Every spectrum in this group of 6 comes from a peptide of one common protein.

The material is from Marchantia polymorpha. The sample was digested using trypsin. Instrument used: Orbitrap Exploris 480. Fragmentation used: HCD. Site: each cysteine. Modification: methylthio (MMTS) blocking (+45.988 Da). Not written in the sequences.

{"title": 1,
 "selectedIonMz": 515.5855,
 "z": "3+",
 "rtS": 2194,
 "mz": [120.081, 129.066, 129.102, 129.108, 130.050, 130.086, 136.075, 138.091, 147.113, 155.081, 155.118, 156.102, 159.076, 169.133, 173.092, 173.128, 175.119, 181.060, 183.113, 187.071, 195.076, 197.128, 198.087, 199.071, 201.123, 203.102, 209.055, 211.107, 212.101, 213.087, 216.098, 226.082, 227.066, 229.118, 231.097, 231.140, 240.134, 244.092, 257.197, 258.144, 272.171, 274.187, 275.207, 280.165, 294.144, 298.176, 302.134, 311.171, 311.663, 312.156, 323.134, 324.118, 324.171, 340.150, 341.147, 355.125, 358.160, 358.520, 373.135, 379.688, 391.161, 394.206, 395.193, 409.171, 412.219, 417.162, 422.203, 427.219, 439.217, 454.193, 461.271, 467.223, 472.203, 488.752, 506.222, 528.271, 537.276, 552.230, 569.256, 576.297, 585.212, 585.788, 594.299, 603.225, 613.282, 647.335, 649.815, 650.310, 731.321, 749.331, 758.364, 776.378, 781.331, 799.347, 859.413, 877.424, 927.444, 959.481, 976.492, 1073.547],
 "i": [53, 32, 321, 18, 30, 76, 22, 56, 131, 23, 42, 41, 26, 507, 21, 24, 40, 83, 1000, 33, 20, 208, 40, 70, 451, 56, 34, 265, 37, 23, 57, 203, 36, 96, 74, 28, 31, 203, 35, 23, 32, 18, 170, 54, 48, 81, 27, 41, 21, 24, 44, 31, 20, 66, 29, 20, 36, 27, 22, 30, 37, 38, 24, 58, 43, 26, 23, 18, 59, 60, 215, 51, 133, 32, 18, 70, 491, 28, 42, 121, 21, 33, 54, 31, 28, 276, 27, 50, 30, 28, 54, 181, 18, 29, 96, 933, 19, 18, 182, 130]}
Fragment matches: y1 +K (147.11) | y2 +K (275.21) | y4 +GE (461.27) | y4^2 (231.14) | y5 +D (576.30) | y6 +A (647.34) | y6^2 (324.17) | y7 +E (776.38) | y8 +T (877.42) | y8^2 (439.22) | y9 +V (976.49) | y9^2 (488.75) | y10 +P (1073.55) | y10^2 (537.28) | y11^2 +N (594.30) | b2 +EV (229.12) | b3 +E (358.16) | b4 +N (472.20) | b5 +P (569.26) | y1-18 (129.10) | y1-17 (130.09) | y2-18 (257.20) | y7-18 (758.36) | y7-18^2 (379.69) | y8-18 (859.41) | y10-18^2 (528.27) | y11-17^2 (585.79) | y12-18^2 (649.82) | b2-18 (211.11) | b3-18 (340.15) | b4-18 (454.19) | b5-17 (552.23) | b6-18 (650.31) | a2 (201.12) | int(AD-28) (159.08) | int(PV-28) (169.13) | int(AD) (187.07) | int(PV) (197.13) | int(TE-28) (203.10) | int(NP) (212.10) | int(TE-18) (213.09) | int(EN-28) (216.10) | int(EN-18) (226.08) | int(TE) (231.10) | int(EK-18) (240.13) | int(EN) (244.09) | int(EK) (258.14) | int(PVT-18) (280.17) | int(PVT) (298.18) | int(TEA) (302.13) | int(NPV) (311.17) | int(ENP-18) (323.13) | int(ENP) (341.15) | int(EADG) (373.14) | int(NPVT) (412.22) | int(TEAD) (417.16) | int(PVTE) (427.22) | int(PVTEAD) (613.28)
Candidate: EVENPVTEADGEKK
Certainty: almost certain, 99%

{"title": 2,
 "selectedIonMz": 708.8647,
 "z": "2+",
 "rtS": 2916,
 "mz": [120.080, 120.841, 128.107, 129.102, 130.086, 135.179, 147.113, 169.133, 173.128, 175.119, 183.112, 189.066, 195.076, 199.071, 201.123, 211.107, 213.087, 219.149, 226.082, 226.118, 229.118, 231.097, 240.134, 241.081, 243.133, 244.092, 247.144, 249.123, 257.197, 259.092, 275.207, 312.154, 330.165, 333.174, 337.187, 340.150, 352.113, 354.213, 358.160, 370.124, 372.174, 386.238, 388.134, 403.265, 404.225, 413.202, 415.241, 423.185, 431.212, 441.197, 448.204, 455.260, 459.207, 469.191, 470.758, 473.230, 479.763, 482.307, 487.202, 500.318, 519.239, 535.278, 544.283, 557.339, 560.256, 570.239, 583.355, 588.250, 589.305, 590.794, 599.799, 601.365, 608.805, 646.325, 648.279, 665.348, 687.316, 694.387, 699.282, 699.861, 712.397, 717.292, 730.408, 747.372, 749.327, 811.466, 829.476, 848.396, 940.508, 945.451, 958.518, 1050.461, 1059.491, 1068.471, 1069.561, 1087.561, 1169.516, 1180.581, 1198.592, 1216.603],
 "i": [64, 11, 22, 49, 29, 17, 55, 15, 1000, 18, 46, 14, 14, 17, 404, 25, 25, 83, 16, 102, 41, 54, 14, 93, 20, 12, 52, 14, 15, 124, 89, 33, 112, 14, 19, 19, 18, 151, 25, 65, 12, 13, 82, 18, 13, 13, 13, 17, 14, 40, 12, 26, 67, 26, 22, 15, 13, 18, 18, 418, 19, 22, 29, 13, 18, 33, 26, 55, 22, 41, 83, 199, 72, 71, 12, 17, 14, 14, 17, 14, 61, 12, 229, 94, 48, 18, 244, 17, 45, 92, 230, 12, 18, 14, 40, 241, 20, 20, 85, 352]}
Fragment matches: y1 +K (147.11) | y2 +K (275.21) | y3 +Q (403.27) | y4 +P (500.32) | y5 +T (601.37) | y6 +E (730.41) | y7 +V (829.48) | y7^2 (415.24) | y8 +E (958.52) | y8^2 (479.76) | y9 +E (1087.56) | y9^2 (544.28) | y10 +E (1216.60) | y10^2 (608.81) | y11^2 +I (665.35) | b2 +SI (201.12) | b3 +E (330.17) | b4 +E (459.21) | b5 +E (588.25) | b6 +V (687.32) | y1-18 (129.10) | y1-17 (130.09) | y2-18 (257.20) | y3-17 (386.24) | y4-18 (482.31) | y5-18 (583.36) | y6-18 (712.40) | y7-18 (811.47) | y8-18 (940.51) | y8-18^2 (470.76) | y9-18^2 (535.28) | y10-18 (1198.59) | y10-18^2 (599.80) | b2-18 (183.11) | b3-18 (312.15) | b4-18 (441.20) | b5-18 (570.24) | a2 (173.13) | a4 (431.21) | a5 (560.26) | parent-18^2 (699.86) | int(EV-18) (211.11) | int(ET-18) (213.09) | int(PQ) (226.12) | int(EV) (229.12) | int(ET) (231.10) | int(EE-18) (241.08) | int(IE) (243.13) | int(EE) (259.09) | int(EEV-18) (340.15) | int(PQK) (354.21) | int(EEV) (358.16) | int(EEE-18) (370.12) | int(IEE) (372.17) | int(EEE) (388.13) | int(TPQK) (455.26) | int(EEEV) (487.20)
Candidate: SIEEEVETPQKK
Certainty: almost certain, 99%

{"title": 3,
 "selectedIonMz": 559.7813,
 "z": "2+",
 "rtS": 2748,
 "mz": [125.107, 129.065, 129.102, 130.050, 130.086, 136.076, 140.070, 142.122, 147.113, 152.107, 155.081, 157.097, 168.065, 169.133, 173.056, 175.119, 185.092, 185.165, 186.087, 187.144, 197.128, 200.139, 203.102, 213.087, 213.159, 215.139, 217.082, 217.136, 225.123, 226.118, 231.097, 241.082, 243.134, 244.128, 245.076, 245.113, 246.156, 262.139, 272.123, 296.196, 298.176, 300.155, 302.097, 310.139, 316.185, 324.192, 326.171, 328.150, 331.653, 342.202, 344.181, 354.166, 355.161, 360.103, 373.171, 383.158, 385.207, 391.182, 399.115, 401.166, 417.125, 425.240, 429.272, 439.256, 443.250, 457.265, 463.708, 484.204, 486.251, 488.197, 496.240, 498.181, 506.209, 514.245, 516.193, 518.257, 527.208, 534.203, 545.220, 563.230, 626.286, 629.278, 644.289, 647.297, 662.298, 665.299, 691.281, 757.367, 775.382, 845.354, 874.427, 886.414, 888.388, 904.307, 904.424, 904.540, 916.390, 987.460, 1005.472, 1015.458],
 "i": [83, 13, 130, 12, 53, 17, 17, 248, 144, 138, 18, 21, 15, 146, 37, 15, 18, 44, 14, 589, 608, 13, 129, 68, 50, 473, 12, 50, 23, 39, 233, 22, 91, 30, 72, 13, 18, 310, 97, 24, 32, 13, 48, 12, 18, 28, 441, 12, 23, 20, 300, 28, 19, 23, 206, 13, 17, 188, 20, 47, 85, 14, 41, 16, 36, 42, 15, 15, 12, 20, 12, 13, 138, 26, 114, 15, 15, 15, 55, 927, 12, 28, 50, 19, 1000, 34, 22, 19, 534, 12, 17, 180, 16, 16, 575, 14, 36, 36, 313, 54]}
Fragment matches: y1 +K (147.11) | y2 +D (262.14) | y3 +E (391.18) | y4 +D (506.21) | y5 +G (563.23) | y6 +V (662.30) | y6^2 (331.65) | y7 +I (775.38) | y8 +E (904.42) | y9 +T (1005.47) | b2 +LT (215.14) | b3 +E (344.18) | b4 +I (457.27) | y1-18 (129.10) | y1-17 (130.09) | y2-18 (244.13) | y2-17 (245.11) | y3-18 (373.17) | y4-18 (488.20) | y5-18 (545.22) | y6-18 (644.29) | y7-18 (757.37) | y8-18 (886.41) | y9-18 (987.46) | b2-18 (197.13) | b3-18 (326.17) | b4-18 (439.26) | a2 (187.14) | a3 (316.19) | a4 (429.27) | int(VG) (157.10) | int(GD) (173.06) | int(IV-28) (185.17) | int(TE-28) (203.10) | int(TE-18) (213.09) | int(IV) (213.16) | int(DE-28) (217.08) | int(EI-18) (225.12) | int(TE) (231.10) | int(EI) (243.13) | int(DE) (245.08) | int(VGD) (272.12) | int(GDE) (302.10) | int(EIV-18) (324.19) | int(EIV) (342.20) | int(DED) (360.10) | int(IVGD) (385.21) | int(VGDE) (401.17) | int(GDED) (417.13) | int(TEIV) (443.25)
Candidate: LTEIVGDEDK
Certainty: almost certain, 99%

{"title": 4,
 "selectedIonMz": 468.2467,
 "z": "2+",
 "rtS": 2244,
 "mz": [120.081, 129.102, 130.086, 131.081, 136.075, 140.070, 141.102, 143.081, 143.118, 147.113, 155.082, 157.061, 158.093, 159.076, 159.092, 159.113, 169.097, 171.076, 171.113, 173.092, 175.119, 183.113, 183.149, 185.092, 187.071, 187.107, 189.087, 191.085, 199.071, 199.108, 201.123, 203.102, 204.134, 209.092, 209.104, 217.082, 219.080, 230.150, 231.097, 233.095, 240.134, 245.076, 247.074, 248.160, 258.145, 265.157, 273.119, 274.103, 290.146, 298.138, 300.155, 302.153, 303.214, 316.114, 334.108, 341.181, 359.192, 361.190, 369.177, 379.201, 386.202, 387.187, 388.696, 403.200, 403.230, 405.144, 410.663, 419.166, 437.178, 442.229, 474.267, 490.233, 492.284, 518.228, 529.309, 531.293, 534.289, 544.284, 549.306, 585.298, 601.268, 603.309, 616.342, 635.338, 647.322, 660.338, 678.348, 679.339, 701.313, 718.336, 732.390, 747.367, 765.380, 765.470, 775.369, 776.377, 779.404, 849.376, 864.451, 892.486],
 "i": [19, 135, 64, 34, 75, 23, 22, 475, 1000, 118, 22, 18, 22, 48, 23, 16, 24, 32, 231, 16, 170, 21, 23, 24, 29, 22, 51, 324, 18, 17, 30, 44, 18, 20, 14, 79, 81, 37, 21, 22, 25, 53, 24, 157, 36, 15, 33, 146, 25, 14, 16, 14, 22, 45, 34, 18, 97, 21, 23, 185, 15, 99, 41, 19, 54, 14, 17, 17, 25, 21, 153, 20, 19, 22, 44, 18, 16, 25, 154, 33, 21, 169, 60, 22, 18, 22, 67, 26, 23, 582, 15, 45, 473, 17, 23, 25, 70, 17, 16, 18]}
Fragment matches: y1 +K (147.11) | y2 +T (248.16) | y3 +M (379.20) | y4 +I (492.28) | y5 +G (549.31) | y6 +E (678.35) | y7 +S (765.38) | y8 +V (864.45) | b2 +AV (171.11) | b3 +S (258.15) | b4 +E (387.19) | y1-18 (129.10) | y1-17 (130.09) | y3-18 (361.19) | y5-18 (531.29) | y6-18 (660.34) | y7-18 (747.37) | b3-18 (240.13) | b4-18 (369.18) | a2 (143.12) | a3 (230.15) | a4 (359.19) | int(EG-28) (159.08) | int(VS-28) (159.11) | int(VS-18) (169.10) | int(EG) (187.07) | int(VS) (187.11) | int(SE-28) (189.09) | int(SE-18) (199.07) | int(SE) (217.08) | int(MT) (233.10) | int(SEG) (274.10) | int(EGI) (300.16) | int(GIM) (302.15) | int(GIMT) (403.20)
Candidate: AVSEGIMTK
Certainty: almost certain, 99%

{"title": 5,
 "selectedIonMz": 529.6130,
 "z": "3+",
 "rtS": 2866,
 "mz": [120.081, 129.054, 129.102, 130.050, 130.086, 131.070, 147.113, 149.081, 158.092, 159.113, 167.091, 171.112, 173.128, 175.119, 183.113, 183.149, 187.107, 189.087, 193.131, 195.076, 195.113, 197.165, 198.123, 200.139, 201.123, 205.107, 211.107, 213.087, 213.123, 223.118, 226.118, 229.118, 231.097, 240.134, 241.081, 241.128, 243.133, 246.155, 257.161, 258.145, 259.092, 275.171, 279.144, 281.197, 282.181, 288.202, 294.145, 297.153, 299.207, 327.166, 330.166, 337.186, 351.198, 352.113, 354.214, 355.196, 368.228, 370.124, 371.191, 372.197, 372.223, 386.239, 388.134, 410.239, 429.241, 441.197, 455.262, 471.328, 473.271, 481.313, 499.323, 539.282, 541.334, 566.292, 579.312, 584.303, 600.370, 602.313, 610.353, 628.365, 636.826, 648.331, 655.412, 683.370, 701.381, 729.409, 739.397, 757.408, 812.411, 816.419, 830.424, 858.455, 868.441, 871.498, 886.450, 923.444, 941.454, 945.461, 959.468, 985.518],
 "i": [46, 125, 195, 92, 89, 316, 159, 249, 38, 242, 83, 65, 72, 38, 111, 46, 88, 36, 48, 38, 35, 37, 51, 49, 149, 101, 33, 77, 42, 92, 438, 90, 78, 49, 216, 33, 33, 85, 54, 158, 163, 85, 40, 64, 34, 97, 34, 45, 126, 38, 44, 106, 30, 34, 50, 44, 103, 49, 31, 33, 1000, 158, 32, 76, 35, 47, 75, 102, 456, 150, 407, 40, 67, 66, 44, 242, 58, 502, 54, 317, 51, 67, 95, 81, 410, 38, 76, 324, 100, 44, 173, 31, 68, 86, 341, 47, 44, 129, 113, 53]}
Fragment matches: y1 +K (147.11) | y2 +Q (275.17) | y3 +P (372.22) | y4 +T (473.27) | y5 +E (602.31) | y6 +V (701.38) | y6^2 (351.20) | y7 +E (830.42) | y8 +E (959.47) | b2 +KA (200.14) | b3 +V (299.21) | b4 +S (386.24) | b5 +I (499.32) | b6 +E (628.37) | b7 +E (757.41) | b8 +E (886.45) | b9 +V (985.52) | y1-18 (129.10) | y1-17 (130.09) | y2-18 (257.16) | y2-17 (258.15) | y3-18 (354.21) | y3-17 (355.20) | y4-18 (455.26) | y5-18 (584.30) | y6-18 (683.37) | y7-18 (812.41) | y8-18 (941.45) | b2-17 (183.11) | b3-18 (281.20) | b3-17 (282.18) | b4-18 (368.23) | b5-18 (481.31) | b6-18 (610.35) | b7-18 (739.40) | b8-18 (868.44) | a5 (471.33) | a6 (600.37) | a7 (729.41) | a8 (858.46) | int(VS-28) (159.11) | int(AV) (171.11) | int(SI-28) (173.13) | int(VS) (187.11) | int(PQ-28) (198.12) | int(SI) (201.12) | int(EV-18) (211.11) | int(ET-18) (213.09) | int(PQ) (226.12) | int(EV) (229.12) | int(ET) (231.10) | int(EE-18) (241.08) | int(IE) (243.13) | int(EE) (259.09) | int(TPQ) (327.17) | int(SIE) (330.17) | int(EEE-18) (370.12) | int(EEE) (388.13)
Candidate: KAVSIEEEVETPQK
Certainty: almost certain, 99%

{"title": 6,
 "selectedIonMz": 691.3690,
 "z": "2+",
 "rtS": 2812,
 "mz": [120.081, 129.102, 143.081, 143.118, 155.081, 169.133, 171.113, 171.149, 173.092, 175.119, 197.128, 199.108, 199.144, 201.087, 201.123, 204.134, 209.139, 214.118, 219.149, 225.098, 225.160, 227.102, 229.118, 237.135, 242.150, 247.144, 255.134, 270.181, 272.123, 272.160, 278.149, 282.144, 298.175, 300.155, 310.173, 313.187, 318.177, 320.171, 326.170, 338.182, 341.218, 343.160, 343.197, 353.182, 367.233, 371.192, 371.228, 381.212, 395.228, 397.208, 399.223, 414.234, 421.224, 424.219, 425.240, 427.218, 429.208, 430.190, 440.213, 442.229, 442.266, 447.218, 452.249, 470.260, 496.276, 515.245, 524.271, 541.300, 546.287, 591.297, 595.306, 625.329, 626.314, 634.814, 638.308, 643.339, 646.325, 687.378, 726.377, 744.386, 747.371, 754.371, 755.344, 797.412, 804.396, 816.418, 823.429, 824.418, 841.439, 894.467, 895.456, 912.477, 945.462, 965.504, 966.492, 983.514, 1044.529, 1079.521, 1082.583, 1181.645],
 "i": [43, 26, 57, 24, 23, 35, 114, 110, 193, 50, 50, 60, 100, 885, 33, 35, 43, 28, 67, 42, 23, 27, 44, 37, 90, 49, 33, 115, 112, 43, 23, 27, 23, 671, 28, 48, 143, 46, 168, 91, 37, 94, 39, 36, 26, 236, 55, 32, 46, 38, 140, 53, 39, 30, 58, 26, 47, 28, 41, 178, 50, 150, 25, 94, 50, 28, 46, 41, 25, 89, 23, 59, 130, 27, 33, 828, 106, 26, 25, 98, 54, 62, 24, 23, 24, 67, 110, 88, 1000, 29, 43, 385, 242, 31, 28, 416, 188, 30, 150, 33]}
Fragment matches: y2 +GK (204.13) | y3 +N (318.18) | y4 +E (447.22) | y5 +V (546.29) | y6 +P (643.34) | y7 +T (744.39) | y8 +P (841.44) | y8^2 (421.22) | y9 +A (912.48) | y10 +A (983.51) | y11 +V (1082.58) | y12 +V (1181.65) | b2 +AE (201.09) | b3 +V (300.16) | b4 +V (399.22) | b5 +A (470.26) | b6 +A (541.30) | y1-18 (129.10) | y4-18 (429.21) | y4-17 (430.19) | y6-18 (625.33) | y6-17 (626.31) | y7-18 (726.38) | y8-18 (823.43) | y8-17 (824.42) | y9-18 (894.47) | y9-17 (895.46) | y10-18 (965.50) | y10-17 (966.49) | b3-18 (282.14) | b4-18 (381.21) | b5-18 (452.25) | a2 (173.09) | a3 (272.16) | a4 (371.23) | a5 (442.27) | int(AA) (143.08) | int(VA-28) (143.12) | int(PV-28) (169.13) | int(VA) (171.11) | int(VV-28) (171.15) | int(PV) (197.13) | int(PT) (199.11) | int(VV) (199.14) | int(EV-28) (201.12) | int(EV) (229.12) | int(VAA) (242.15) | int(VVA) (270.18) | int(TPV) (298.18) | int(PVE) (326.17) | int(VVAA) (341.22) | int(VEN) (343.16) | int(PTPV) (395.23) | int(TPVE) (427.22) | int(PVEN) (440.21) | int(PTPVE) (524.27) | int(PTPVEN) (638.31)
Candidate: AEVVAAPTPVENGK
Certainty: almost certain, 99%

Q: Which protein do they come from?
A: Nucleolar protein 56 (AXG93_2415s1090, A0A176VUP9).

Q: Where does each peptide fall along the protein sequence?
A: AVSEGIMTK (109-117), LTEIVGDEDK (278-287), EVENPVTEADGEKK (511-524), AEVVAAPTPVENGK (542-555), KAVSIEEEVETPQK (594-607), SIEEEVETPQKK (597-608).

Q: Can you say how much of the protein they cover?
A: The covered part amounts to 62 of 618 residues (10%).